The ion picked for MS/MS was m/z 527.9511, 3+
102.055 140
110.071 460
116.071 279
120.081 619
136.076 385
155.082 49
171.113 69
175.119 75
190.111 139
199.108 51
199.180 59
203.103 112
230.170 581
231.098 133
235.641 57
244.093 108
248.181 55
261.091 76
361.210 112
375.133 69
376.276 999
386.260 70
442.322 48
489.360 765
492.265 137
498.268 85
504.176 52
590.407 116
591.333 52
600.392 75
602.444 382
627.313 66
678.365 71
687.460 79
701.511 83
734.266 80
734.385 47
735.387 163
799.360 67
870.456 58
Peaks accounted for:
| m/z | ion |
|---|---|
| 376.276 | y1 +K[TMT6plex] |
| 489.360 | y2 +I |
| 602.444 | y3 +L |
| 701.511 | y4 +V |
| 231.098 | b2 +TE |
| 734.266 | b6 |
| 203.103 | a2 |
| 244.093 | internal-EN |
| 261.091 | internal-EM |
| 375.133 | internal-MEN |
| 504.176 | internal-EMEN |
| 102.055 | immonium E |
| 120.081 | immonium F |
| 230.170 | whole tag |
Potential peptides:
* TEMENEFVLIK[TMT6plex] (confident)
Molecular formula: C68[13C]4H117N14[15N]O22S
Error: -0.5 ppm
Intensity explained: 59%
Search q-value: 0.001
Taxon: Homo sapiens

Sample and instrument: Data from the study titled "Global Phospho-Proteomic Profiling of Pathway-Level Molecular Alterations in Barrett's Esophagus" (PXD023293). organism=Homo sapiens. Proteins were proteolysed with trypsin. Instrument used: Q Exactive HF-X. These are deconvoluted peaks, so an ion of higher charge, the precursor included, can appear at its 1+ m/z.